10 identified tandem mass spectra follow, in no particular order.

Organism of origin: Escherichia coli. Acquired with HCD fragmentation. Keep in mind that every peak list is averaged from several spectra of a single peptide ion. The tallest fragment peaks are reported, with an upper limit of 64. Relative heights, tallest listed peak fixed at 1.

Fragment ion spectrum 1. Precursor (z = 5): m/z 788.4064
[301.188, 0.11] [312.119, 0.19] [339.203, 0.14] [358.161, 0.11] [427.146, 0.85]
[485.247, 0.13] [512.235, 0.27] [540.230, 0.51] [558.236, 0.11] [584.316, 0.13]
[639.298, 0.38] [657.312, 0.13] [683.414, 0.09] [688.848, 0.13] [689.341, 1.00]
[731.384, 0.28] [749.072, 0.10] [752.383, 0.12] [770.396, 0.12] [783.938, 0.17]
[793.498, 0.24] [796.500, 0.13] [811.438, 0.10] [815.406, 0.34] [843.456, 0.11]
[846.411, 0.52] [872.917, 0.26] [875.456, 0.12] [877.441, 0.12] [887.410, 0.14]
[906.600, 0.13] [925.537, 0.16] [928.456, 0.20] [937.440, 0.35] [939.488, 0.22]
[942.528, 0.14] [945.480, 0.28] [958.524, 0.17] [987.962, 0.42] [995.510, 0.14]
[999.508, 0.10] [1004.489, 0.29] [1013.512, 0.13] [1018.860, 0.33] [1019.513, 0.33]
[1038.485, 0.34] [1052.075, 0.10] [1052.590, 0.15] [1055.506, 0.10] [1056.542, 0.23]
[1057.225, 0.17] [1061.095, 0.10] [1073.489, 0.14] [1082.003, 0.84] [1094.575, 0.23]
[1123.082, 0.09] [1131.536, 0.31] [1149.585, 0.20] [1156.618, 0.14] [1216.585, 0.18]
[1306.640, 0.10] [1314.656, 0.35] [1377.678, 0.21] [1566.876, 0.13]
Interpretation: EAEDLVLIALN(deam)KPVGIVSTTEDGERDNIVDFVNHSK
Match probability: 99%
Mods: deamidation on N11
Chemical formula: C171H277N45O61
Share of listed intensity explained: 54%
Source protein: Dual-specificity RNA pseudouridine synthase RluF (rluF, P32684)
Peak identities: 312.119: b3-H2O, 358.161: internal EDL, 427.146: b4-H2O, 485.247: y4, 540.230: b5-H2O, 558.236: b5, 584.316: y5, 639.298: b6-H2O, 657.312: b6, 731.384: y6, 752.383: b7-H2O, 770.396: b7, 815.406: y14++, 846.411: y7, 872.917: y15++, 928.456: y8-NH3, 937.440: y16++, 945.480: y8, 987.962: y17++, 995.510: y27+++, 1038.485: y18++, 1073.489: y19-NH3++, 1082.003: y19++, 1094.575: y30+++, 1131.536: y20++, 1216.585: y22++, 1314.656: y24++

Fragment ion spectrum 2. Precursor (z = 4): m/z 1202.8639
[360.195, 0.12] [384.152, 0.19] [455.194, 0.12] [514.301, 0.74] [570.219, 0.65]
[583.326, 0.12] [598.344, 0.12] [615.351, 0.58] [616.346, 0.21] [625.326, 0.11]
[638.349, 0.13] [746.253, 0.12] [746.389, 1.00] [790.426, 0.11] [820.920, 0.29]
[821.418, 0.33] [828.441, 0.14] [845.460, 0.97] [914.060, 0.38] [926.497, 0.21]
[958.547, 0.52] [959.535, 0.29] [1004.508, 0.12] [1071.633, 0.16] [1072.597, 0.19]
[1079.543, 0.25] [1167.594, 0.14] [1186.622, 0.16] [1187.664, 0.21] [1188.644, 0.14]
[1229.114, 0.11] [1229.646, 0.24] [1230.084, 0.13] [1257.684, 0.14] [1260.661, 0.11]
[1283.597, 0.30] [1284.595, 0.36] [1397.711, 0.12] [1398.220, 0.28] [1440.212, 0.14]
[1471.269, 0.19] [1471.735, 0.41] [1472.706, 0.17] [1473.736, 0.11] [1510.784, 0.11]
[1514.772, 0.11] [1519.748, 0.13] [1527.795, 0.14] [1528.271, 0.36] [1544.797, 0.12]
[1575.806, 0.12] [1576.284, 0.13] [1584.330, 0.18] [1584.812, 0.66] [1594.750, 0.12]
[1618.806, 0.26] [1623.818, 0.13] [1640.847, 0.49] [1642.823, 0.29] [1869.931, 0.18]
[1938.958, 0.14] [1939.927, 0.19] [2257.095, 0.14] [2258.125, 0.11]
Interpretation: DYDFSISDALRPLTSSVAGFLN(deam)LSGKGEILPGNDADLLVMTPELR
Match probability: 90%
Mods: deamidation on N22
Chemical formula: C213H339N53O71S
Share of listed intensity explained: 65%
Peak identities: 384.152: internal PGND, 455.194: internal PGNDA, 514.301: y4, 570.219: internal PGNDAD, 615.351: y5, 616.346: y5 M+1, 746.389: y6, 820.920: y15++, 821.418: y15++ M+1, 828.441: y7-NH3, 845.460: y7, 958.547: y8, 959.535: y8 M+1, 1071.633: y9, 1257.684: y11, 1283.597: b11, 1284.595: b11 M+1, 1398.220: b27-H2O++, 1471.269: y28++, 1471.735: b28++, 1510.784: y43+++, 1519.748: b29-NH3++, 1528.271: b29++, 1575.806: b30-H2O++, 1576.284: b30-NH3++, 1584.812: b30++, 1594.750: b14, 1623.818: y15-NH3, 1640.847: y15, 1938.958: b18

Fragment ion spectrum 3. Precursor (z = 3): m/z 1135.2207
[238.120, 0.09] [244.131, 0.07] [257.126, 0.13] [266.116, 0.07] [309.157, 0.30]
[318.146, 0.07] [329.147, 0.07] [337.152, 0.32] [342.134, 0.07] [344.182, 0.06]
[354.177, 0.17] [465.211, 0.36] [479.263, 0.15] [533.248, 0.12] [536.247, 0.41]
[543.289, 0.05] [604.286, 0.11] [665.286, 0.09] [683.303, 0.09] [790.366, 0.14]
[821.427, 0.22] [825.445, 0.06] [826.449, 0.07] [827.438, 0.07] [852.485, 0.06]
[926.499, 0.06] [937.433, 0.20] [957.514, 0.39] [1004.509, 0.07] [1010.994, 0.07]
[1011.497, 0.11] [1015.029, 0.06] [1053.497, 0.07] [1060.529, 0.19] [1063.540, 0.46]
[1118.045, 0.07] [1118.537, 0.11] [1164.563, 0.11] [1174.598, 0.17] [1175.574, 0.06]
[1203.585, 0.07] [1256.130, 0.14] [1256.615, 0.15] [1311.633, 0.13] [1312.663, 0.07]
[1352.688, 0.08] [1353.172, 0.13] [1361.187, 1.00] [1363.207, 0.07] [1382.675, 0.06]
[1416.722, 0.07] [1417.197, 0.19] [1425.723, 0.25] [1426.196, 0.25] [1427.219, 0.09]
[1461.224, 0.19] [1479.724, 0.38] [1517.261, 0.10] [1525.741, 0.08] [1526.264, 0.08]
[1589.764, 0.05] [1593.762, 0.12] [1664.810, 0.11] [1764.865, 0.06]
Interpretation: EPGAQAEPLYLDVMTALAEAFNN(deam)GERETLPR
Match probability: 90%
Mods: deamidation on N23
Chemical formula: C148H231N39O51S
Share of listed intensity explained: 56%
Source protein: Probable pyruvate-flavodoxin oxidoreductase (ydbK, P52647)
Peak identities: 257.126: internal GAQ, 266.116: b3-H2O, 329.147: internal QAE, 337.152: b4-H2O, 344.182: internal ETL, 354.177: internal PGAQ, 465.211: b5-H2O, 479.263: y8++, 536.247: b6-H2O, 665.286: b7-H2O, 683.303: b7, 957.514: y8, 1010.994: y18++, 1011.497: y18++ M+1, 1060.529: y19++, 1118.045: y20++, 1118.537: y20++ M+1, 1174.598: y21++, 1256.130: y22++, 1256.615: y22++ M+1, 1312.663: y23++, 1352.688: y24-NH3++, 1353.172: y24-NH3++ M+1, 1361.187: y24++, 1416.722: y25-H2O++, 1417.197: y25-NH3++, 1425.723: y25++, 1461.224: y26++

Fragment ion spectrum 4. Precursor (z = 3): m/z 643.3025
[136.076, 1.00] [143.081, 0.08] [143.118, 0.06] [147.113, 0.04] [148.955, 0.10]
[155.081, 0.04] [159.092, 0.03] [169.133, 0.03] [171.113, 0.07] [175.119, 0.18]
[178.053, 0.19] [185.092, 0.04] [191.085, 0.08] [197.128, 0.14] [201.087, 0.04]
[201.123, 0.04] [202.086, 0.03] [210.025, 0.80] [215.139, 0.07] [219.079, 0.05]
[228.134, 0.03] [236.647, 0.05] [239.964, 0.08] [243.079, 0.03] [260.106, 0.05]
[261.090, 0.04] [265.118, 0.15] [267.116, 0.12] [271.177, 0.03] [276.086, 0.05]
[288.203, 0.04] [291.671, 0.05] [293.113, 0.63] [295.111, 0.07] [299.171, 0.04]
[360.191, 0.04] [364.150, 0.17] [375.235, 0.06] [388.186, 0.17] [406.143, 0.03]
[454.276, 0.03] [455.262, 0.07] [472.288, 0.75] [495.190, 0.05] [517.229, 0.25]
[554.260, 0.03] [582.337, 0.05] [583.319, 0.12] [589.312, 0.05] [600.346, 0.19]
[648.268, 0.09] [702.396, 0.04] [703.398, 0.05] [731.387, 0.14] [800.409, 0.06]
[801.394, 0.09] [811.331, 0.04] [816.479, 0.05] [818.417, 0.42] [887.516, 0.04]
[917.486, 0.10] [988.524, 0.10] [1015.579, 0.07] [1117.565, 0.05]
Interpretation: E(pyro)IYEMYEAVSMQPSLR
Match probability: 99%
Mods: cyclisation to pyroglutamate on E1
Chemical formula: C85H130N20O27S2
Share of listed intensity explained: 76%
Peak identities: 136.076: immonium Y, 143.118: internal AV-CO, 171.113: internal AV, 175.119: y1, 185.092: internal PS, 191.085: internal SM-CO, 197.128: a2, 201.087: internal EA, 201.123: internal SL, 219.079: internal SM, 228.134: y4-NH3++, 236.647: y4++, 243.079: internal EM-H2O, 260.106: internal MQ, 261.090: internal EM, 265.118: internal YE-CO, 267.116: internal MY-CO, 271.177: y2-NH3, 288.203: y2, 291.671: y5-H2O++, 293.113: internal YE, 295.111: internal MY, 360.191: a3, 364.150: internal YEA, 375.235: y3, 388.186: b3, 454.276: y4-H2O, 455.262: y4-NH3, 472.288: y4, 495.190: internal MYEA, 517.229: b4, 582.337: y5-H2O, 583.319: y5-NH3, 600.346: y5, 648.268: b5, 731.387: y6, 800.409: y7-H2O, 801.394: y7-NH3, 811.331: b6, 818.417: y7, 917.486: y8, 988.524: y9, 1117.565: y10

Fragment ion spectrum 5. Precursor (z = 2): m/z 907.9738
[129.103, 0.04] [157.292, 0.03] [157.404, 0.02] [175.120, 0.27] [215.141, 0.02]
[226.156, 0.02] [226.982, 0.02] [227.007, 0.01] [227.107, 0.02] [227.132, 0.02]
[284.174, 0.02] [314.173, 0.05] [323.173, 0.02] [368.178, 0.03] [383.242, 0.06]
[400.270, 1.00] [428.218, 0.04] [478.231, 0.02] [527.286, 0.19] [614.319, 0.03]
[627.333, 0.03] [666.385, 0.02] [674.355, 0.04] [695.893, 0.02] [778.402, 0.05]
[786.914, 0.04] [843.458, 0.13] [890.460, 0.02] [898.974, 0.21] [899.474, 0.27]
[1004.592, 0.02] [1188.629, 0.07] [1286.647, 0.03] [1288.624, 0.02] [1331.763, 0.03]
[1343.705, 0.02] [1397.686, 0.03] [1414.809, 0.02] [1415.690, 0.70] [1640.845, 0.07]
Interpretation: EIPMRPGQLFMDPKR
Match probability: 90%
Mods: none
Chemical formula: C80H131N23O21S2
Share of listed intensity explained: 79%
Peak identities: 175.120: y1, 215.141: a2, 226.156: internal PK, 383.242: y3-NH3, 400.270: y3, 627.333: b5, 778.402: y13-NH3++, 786.914: y13++, 843.458: y14++, 898.974: precursor-H2O++, 899.474: precursor-NH3++, 1188.629: y10, 1397.686: b12-H2O, 1415.690: b12, 1640.845: b14

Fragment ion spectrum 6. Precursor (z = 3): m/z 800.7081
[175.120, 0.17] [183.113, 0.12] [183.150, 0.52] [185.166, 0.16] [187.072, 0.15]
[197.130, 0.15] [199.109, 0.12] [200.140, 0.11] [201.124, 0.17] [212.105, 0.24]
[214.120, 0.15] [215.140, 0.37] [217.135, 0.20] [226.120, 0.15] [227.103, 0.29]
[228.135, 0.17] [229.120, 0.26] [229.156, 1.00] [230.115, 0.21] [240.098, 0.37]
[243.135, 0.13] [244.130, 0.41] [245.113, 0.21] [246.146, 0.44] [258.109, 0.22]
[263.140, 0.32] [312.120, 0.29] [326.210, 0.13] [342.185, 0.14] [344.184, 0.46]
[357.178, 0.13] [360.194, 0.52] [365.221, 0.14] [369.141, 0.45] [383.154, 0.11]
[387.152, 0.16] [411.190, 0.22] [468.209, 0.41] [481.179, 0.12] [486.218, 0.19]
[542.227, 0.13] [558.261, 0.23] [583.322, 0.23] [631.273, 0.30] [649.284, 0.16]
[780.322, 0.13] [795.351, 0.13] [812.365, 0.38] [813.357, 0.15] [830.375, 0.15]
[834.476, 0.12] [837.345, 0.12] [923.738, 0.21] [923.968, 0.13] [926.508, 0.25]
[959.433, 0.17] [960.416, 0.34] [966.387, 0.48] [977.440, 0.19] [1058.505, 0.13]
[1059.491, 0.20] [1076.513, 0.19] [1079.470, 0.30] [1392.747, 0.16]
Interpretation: EQEVYMGEIPLMTDNGTFVIN
Match probability: 90%
Mods: none
Chemical formula: C105H162N24O36S2
Share of listed intensity explained: 33%
Source protein: DNA-directed RNA polymerase subunit beta (rpoB, P0A8V2)
Peak identities: 228.135: y2-H2O, 229.120: y2-NH3, 230.115: a2, 240.098: b2-H2O, 246.146: y2, 258.109: b2, 342.185: internal PLM, 357.178: internal QEV, 369.141: b3-H2O, 387.152: b3, 468.209: b4-H2O, 481.179: internal YMGE, 486.218: b4, 558.261: internal PLMTD, 631.273: b5-H2O, 649.284: b5, 780.322: b6, 837.345: b7, 966.387: b8, 1079.470: b9

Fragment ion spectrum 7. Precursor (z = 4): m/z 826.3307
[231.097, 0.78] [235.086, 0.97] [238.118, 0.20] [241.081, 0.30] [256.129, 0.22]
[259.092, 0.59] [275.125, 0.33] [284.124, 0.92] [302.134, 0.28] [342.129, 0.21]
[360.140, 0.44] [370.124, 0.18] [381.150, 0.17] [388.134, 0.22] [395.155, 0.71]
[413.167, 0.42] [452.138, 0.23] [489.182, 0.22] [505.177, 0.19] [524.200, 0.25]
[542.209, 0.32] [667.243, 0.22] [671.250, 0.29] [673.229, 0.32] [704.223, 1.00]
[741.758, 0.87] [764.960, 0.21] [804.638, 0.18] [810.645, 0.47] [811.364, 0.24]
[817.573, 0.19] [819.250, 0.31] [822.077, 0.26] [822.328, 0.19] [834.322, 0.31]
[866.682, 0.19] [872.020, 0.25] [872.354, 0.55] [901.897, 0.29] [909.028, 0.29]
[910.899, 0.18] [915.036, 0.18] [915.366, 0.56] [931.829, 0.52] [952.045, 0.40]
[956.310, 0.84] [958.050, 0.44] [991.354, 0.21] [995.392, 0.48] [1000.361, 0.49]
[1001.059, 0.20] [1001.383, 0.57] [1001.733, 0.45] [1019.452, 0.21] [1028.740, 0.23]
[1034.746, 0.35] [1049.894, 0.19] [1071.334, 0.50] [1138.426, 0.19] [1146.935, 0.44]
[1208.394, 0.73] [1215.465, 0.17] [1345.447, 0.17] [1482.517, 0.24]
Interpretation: EATEEELAHGHVHGAHDHHHDHDGC(cam)C(cam)GGHG
Match probability: 99%
Mods: carbamidomethylation on C25 and carbamidomethylation on C26
Chemical formula: C132H184N50O48S2
Share of listed intensity explained: 78%
Peak identities: 231.097: internal TE, 241.081: internal EE-H2O, 259.092: internal EE, 275.125: internal HH, 284.124: b3-H2O, 302.134: b3, 342.129: internal TEE-H2O, 360.140: internal TEE, 370.124: internal EEE-H2O, 381.150: internal GAHD, 388.134: internal EEE, 413.167: b4-H2O, 489.182: internal TEEE, 505.177: internal HDHD, 542.209: b5-H2O, 667.243: y18+++, 671.250: b6-H2O, 673.229: y12++, 704.223: y7, 741.758: y13++, 764.960: y21+++, 810.645: y22+++, 819.250: y8, 822.077: precursor-NH3++++, 822.328: precursor-NH3++++ M+1, 834.322: y23+++, 872.020: y24+++, 872.354: y24+++ M+1, 901.897: b17-H2O++, 910.899: b17++, 915.036: y25+++, 915.366: y25+++ M+1, 931.829: y17++, 956.310: y9, 958.050: y26+++, 991.354: y18-H2O++, 1000.361: y18++, 1001.059: y27+++, 1001.383: y27+++ M+1, 1001.733: y27+++ M+2, 1034.746: y28+++, 1049.894: y19++, 1071.334: y10, 1146.935: y21++, 1208.394: y11, 1215.465: y22++, 1345.447: y12, 1482.517: y13

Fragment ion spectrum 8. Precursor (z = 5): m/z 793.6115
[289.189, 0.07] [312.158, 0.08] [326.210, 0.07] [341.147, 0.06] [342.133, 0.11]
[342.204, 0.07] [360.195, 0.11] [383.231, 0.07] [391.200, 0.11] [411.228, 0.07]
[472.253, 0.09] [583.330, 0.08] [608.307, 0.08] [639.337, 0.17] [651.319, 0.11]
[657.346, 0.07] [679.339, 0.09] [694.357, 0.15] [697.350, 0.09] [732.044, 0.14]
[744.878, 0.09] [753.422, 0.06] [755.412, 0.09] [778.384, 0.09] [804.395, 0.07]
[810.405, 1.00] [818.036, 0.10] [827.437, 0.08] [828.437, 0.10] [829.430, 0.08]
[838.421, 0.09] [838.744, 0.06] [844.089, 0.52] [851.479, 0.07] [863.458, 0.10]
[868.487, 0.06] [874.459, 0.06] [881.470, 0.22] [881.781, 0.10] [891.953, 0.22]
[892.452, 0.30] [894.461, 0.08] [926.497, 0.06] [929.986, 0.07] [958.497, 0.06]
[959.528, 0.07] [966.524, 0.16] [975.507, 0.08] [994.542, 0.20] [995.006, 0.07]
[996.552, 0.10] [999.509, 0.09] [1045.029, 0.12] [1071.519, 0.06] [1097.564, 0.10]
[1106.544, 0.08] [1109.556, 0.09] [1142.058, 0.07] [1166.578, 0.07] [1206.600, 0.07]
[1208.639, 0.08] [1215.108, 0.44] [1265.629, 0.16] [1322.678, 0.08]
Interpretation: ELPDELLALVDIITPNETEAEKLTGIRVENDEDAAK
Match probability: 90%
Mods: none
Chemical formula: C171H283N43O64
Share of listed intensity explained: 38%
Source protein: Ribokinase (rbsK, P0A9J6)
Peak identities: 289.189: y3, 341.147: internal PNE, 342.133: internal PDE, 342.204: internal DII, 639.337: internal PDELLA, 679.339: b6-H2O, 697.350: b6, 844.089: y23+++, 863.458: b8-H2O, 881.470: b8, 881.781: y24+++, 894.461: y16++, 929.986: y17++, 994.542: b9, 1045.029: y19++, 1109.556: y20++, 1166.578: y21++, 1206.600: y22-NH3++, 1208.639: b11, 1215.108: y22++, 1265.629: y23++

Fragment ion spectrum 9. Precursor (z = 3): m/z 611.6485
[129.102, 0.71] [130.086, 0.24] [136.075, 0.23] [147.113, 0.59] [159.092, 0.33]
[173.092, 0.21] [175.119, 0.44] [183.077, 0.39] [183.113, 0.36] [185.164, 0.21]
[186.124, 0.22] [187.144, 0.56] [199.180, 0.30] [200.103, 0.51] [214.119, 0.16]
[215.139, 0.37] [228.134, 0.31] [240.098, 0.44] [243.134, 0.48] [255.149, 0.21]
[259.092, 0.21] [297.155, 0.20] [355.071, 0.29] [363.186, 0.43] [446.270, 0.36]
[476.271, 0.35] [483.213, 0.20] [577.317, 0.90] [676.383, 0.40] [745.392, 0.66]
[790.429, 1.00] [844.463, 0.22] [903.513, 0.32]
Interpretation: EQLEEMGLINVTLSEK
Match probability: 90%
Mods: none
Chemical formula: C78H133N19O29S
Share of listed intensity explained: 45%
Source protein: Peptidase T (pepT, P29745)
Peak identities: 129.102: y1-H2O, 130.086: y1-NH3, 147.113: y1, 173.092: y3-H2O++, 240.098: b2-H2O, 363.186: y3, 476.271: y4, 483.213: b4-NH3, 577.317: y5, 676.383: y6, 790.429: y7, 903.513: y8

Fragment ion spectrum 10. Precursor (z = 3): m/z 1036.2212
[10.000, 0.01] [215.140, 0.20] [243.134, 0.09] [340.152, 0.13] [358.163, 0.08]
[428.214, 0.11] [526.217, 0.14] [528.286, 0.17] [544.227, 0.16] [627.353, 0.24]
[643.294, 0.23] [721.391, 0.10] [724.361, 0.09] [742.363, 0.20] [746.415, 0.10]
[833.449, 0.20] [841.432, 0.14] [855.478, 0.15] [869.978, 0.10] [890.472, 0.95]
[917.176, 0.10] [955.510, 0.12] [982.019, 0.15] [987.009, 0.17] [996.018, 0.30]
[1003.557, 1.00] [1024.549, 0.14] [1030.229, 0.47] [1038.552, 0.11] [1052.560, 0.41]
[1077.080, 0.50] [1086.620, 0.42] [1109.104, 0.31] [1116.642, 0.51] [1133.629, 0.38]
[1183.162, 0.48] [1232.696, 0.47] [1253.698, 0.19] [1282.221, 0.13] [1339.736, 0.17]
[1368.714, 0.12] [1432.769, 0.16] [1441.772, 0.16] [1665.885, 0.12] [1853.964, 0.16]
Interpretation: ELDADVVVIGSRNPSISTHLLGSNASSVIR
Match probability: 99%
Mods: none
Chemical formula: C132H224N40O46
Share of listed intensity explained: 88%
Peak identities: 215.140: a2, 243.134: b2, 340.152: b3-H2O, 358.163: b3, 526.217: b5-H2O, 544.227: b5, 627.353: y12++, 643.294: b6, 721.391: y14++, 742.363: b7, 746.415: y7, 833.449: y8, 841.432: b8, 869.978: y17++, 890.472: y9, 917.176: y27+++, 955.510: y28+++, 987.009: b19-H2O++, 996.018: b19++, 1003.557: y10, 1030.229: precursor-H2O+++, 1052.560: b20++, 1077.080: y21++, 1109.104: b21++, 1116.642: y11, 1133.629: y22++, 1183.162: y23++, 1232.696: y24++, 1253.698: y12, 1282.221: y25++, 1339.736: y26++, 1368.714: b13, 1432.769: y28++, 1441.772: y14, 1665.885: b16, 1853.964: b18